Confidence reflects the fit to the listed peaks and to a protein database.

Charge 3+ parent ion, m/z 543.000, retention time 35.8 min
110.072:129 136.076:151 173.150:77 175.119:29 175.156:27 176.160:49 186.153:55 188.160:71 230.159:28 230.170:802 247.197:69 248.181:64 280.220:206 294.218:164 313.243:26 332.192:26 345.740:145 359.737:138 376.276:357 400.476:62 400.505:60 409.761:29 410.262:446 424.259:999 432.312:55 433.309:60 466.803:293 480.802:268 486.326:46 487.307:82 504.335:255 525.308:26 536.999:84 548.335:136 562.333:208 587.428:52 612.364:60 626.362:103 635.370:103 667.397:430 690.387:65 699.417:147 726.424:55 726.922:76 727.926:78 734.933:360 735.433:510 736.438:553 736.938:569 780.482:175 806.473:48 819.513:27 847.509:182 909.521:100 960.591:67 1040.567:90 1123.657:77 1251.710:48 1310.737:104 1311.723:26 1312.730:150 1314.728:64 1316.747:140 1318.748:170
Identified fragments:
y1 +K[+229.1629] 376.276
y2 +Q 504.335
y3 +Y 667.397
y4 +I 780.482
y5 +E 909.521
y6 +M 1040.567
b1 +[+229.1629]-K[+229.1629] 587.428
b1^2+ 294.218
b2^2+ +M 359.737
b3 +E 847.509
b3^2+ 424.259
b4 +I 960.591
b4^2+ 480.802
b5 +Y 1123.657
b5^2+ 562.333
b6 +Q 1251.710
b6^2+ 626.362
y2-H2O 486.326
y2-NH3 487.307
a3 819.513
p-H2O^3+ 536.999
imm(Y) 136.076
whole tag 230.170
Top candidate: [+229.1629]-K[+229.1629]MEIYQK[+229.1629]
Confidence: 0.99
Mods: a TMT 6/10/11-plex tag on the N-terminus, a TMT 6/10/11-plex tag on K1 and a TMT 6/10/11-plex tag on K7 | Theoretical neutral mass: 1625.9783 Da | Explained intensity: 47% | Cleavages seen: 6 of 6 | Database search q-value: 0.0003 | From protein: CDK-activating kinase assembly factor MAT1 (Mnat1, A6HC54) | Species: Rattus norvegicus | Observed mass: 1625.978 Da | Stretches of unproven order: none

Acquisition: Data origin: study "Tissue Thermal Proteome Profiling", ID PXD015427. The sample under study is from Rattus norvegicus. Protease for the digest: trypsin. Fragmentation was carried out by HCD, with Q Exactive as the instrument.